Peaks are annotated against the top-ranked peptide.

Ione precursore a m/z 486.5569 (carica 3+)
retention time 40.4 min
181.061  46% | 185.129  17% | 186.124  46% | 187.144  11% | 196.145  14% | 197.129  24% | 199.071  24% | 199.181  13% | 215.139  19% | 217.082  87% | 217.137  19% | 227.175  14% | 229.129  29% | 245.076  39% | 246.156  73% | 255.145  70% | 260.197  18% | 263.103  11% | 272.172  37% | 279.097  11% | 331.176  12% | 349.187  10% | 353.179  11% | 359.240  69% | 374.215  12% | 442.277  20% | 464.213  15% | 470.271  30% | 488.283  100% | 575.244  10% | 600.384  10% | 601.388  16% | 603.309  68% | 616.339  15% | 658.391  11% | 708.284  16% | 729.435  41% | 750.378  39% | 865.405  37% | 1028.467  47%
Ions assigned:
- 246.156: y2 +AR
- 359.240: y3 +I
- 488.283: y4 +E
- 603.309: y5 +D
- 750.378: y6 +F
- 865.405: y7 +D
- 1028.467: y8 +Y
- 245.076: b2 +DE
- 708.284: b6
- 229.129: y2-NH3
- 470.271: y4-H2O
- 575.244: b5-H2O
- 217.082: a2
- 185.129: IA internal
- 186.124: GK internal
- 263.103: DF internal
- 279.097: YD internal
- 349.187: GKY internal
- 464.213: GKYD internal
Best match: DEGKYDFDEIAR (firm)
Modified residues: none; Elemental formula: C63H92N16O24; Theoretical neutral mass: 1456.6470 Da; Share of listed intensity explained: 62%; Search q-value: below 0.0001; Observed mass: 1456.649 Da; Order not fixed by the main ion series: D1-E2, G3-K4, A11-R12

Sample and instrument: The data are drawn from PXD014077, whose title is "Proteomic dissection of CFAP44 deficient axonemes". Biological source: Leishmania mexicana MHOM/GT/2001/U1103. Proteins were proteolysed with trypsin. Setup: Q Exactive, HCD.